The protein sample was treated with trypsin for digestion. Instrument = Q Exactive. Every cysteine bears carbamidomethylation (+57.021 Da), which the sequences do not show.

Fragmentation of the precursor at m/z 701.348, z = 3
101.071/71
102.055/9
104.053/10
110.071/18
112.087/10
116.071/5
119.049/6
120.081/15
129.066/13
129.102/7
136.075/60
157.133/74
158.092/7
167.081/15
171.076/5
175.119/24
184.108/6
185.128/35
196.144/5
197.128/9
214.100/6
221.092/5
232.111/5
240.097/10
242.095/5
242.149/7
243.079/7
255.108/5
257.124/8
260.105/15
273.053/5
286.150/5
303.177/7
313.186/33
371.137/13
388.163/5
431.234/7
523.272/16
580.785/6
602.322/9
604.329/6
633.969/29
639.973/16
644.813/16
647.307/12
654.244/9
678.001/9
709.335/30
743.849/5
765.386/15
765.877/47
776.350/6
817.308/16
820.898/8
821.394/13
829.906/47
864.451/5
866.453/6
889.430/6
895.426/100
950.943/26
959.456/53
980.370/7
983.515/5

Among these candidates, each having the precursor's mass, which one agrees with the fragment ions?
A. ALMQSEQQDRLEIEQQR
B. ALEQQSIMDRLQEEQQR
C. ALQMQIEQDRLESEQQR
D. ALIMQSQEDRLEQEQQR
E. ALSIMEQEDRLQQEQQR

ALQMQIEQDRLESEQQR, candidate C. The number of matched b and y ions is 6 for A, 5 for B, 16 for C, 5 for D and 5 for E.

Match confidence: 99%
Ions assigned:
* 101.07 = immonium Q
* 102.06 = immonium E
* 104.05 = immonium M
* 112.09 = immonium R-NH3
* 157.13 = a2+
* 158.09 = y1-NH3+
* 175.12 = y1+
* 185.13 = b2+
* 232.11 = internal-QM-CO
* 242.15 = internal-LQ
* 257.12 = internal-QQ
* 260.11 = internal-QM
* 286.15 = y2-NH3+
* 303.18 = y2+
* 313.19 = b3+
* 388.16 = internal-QMQ
* 431.23 = y3+
* 523.27 = y8++
* 580.79 = y9++
* 639.97 = y15+++
* 644.81 = y10++
* 647.31 = y5+
* 709.34 = y11++
* 765.88 = y12++
* 776.35 = y6+
* 820.90 = y13-H2O++
* 821.39 = y13-NH3++
* 829.91 = y13++
* 889.43 = y7+
* 895.43 = y14++
* 950.94 = y15-NH3++
* 959.46 = y15++
Another precursor seems to contribute: HSEANDYYQQVYGLEQR [z=3] - y5+ 602.32, b6+ 654.24, y6+ 765.39, b7+ 817.31, y7+ 864.45, b8+ 980.37